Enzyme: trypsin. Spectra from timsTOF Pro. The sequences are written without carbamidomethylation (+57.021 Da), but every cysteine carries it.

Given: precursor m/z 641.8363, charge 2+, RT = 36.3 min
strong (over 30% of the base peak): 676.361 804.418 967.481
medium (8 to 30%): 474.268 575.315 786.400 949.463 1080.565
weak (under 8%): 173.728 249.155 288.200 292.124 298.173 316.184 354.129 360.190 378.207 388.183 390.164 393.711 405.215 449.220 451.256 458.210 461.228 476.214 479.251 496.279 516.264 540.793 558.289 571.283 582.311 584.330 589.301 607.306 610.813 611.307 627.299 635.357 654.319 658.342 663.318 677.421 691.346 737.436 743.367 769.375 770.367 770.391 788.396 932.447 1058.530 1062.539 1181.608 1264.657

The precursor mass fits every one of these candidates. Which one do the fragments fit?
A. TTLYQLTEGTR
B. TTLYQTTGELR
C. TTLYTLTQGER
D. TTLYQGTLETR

Select B (TTLYQTTGELR).

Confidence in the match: 99%
Assigned peaks: [(804.418, "y7"), (967.481, "y8"), (676.361, "y6"), (1080.565, "y9"), (786.400, "y7-H2O"), (575.315, "y5"), (949.463, "y8-H2O"), (474.268, "y4"), (658.342, "y6-H2O"), (298.173, "b3-H2O"), (1062.539, "y9-H2O"), (288.200, "y2"), (451.256, "a4"), (316.184, "b3"), (479.251, "b4"), (589.301, "b5-H2O"), (558.289, "y5-NH3"), (607.306, "b5"), (388.183, "internal QTTG"), (393.711, "y7-H2O++"), (582.311, "y10-H2O++"), (1181.608, "y10"), (540.793, "y9++")]